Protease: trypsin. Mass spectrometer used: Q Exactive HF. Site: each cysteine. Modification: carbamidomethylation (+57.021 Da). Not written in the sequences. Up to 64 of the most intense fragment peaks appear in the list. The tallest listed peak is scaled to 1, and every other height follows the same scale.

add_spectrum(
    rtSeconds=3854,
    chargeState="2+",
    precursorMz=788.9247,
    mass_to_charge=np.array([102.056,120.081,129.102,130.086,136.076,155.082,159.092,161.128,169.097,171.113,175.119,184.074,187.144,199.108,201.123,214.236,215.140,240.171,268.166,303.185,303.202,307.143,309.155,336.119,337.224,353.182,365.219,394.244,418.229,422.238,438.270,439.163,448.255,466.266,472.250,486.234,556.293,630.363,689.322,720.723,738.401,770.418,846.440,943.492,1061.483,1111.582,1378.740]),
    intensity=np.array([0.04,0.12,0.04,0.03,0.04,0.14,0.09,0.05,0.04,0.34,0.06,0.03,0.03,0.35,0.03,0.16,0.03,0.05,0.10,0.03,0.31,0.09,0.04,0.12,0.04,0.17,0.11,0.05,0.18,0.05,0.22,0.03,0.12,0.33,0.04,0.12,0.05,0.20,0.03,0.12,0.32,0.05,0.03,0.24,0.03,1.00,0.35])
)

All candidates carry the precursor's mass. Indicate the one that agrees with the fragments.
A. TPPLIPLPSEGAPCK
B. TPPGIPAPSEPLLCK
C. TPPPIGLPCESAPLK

B, that is, TPPGIPAPSEPLLCK.

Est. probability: 99%
Explained peaks: E immonium (102.056), y1-H2O (129.102), y1-NH3 (130.086), internal PG (155.082), internal PA (169.097), a2 (171.113), b2 (199.108), a3 (268.166), y2 (307.143), b4 (353.182), internal PPGI (365.219), a5 (438.270), b5-H2O (448.255), b5 (466.266), y8(2+) (472.250), y10(2+) (556.293), y5 (630.363), y14(2+) (738.401), y7 (846.440), y8 (943.492), y10 (1111.582), y13 (1378.740)